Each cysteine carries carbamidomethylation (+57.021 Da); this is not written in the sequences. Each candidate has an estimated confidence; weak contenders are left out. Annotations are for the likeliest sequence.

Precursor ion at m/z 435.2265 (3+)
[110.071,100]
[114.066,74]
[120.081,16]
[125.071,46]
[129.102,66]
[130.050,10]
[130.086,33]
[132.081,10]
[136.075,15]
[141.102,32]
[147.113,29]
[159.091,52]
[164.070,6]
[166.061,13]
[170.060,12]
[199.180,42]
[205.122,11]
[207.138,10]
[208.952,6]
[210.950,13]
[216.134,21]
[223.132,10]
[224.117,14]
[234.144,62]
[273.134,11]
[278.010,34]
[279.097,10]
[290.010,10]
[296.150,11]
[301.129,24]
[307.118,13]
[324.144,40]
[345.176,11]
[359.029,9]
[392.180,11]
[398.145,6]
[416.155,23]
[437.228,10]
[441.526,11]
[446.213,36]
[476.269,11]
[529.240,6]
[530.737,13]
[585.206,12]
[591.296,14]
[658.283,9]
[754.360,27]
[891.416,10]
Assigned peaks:
- 110.071: immonium H
- 129.102: y1-H2O
- 130.086: y1-NH3
- 136.075: immonium Y
- 147.113: y1
- 159.091: immonium W
- 199.180: a2
- 216.134: y2-H2O
- 234.144: y2
- 273.134: HY-CO internal
- 279.097: YD internal
- 296.150: y5++
- 301.129: HY internal
- 324.144: WH internal
- 345.176: y3-H2O
- 392.180: YDL internal
- 416.155: HYD internal
- 437.228: LWH internal
- 446.213: y7++
- 476.269: y4
- 529.240: HYDL internal
- 530.737: y8-NH3++
- 591.296: y5
- 754.360: y6
- 891.416: y7
Proposed peptide: LLWHYDLESK, high, 99%
Precursor mass error: -2.4 ppm
Bond coverage: 6 of 9
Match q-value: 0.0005
Protein: Collagen alpha-3(VI) chain (Col6a3, A0A8I6AHL9)
Taxon: Rattus norvegicus
Neutral mass: 1302.658 Da

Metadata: The sample comes from Rattus norvegicus. The peptides come from proteins digested with trypsin.